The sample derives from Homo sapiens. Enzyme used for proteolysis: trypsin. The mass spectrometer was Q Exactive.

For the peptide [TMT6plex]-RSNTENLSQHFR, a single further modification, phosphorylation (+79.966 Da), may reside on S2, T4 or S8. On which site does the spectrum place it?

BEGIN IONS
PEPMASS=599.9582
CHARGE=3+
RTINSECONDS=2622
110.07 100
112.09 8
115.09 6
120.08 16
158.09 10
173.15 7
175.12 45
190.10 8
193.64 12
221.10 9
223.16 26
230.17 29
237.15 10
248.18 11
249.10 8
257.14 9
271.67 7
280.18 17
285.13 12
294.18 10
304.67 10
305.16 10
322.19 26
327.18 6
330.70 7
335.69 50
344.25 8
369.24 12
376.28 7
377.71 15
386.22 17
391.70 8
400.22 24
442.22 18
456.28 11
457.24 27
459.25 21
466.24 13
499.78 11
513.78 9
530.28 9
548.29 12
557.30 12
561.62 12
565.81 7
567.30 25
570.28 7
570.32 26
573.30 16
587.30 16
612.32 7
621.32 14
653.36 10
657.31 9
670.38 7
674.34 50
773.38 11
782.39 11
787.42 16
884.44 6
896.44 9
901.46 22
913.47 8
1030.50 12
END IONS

Evidence: b2 2+ at 237.15 and b3 2+ at 294.18. Fits T4. Does not fit S2. On the basis of y5 at 674.34, y6 at 787.42 and y7 at 901.46, the site that fits is T4, not S8. T4 is the modified position, so the peptide reads [TMT6plex]-RSNT[Phospho]ENLSQHFR.

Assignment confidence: 99%
Fragment assignments: 110.07 imm(H); 112.09 imm(R-NH3); 120.08 imm(F); 158.09 y1-NH3; 175.12 y1; 193.64 b1 2+; 230.17 tag ion; 237.15 b2 2+; 257.14 internal HF-CO; 285.13 internal HF; 294.18 b3 2+; 305.16 y2-NH3; 322.19 y2; 335.69 b4-H3PO4 2+; 400.22 b5-H3PO4 2+; 442.22 y3-NH3; 456.28 b2-NH3; 457.24 b6-H3PO4 2+; 459.25 y3; 466.24 internal LSQH; 513.78 b7-H3PO4 2+; 557.30 b8-H3PO4 2+; 567.30 precursor-H3PO4 3+; 570.28 y4-NH3; 570.32 b3-NH3; 587.30 y4; 621.32 b9-H3PO4 2+; 657.31 y5-NH3; 670.38 b4-H3PO4; 674.34 y5; 787.42 y6; 884.44 y7-NH3; 901.46 y7; 913.47 b6-H3PO4; 1030.50 y8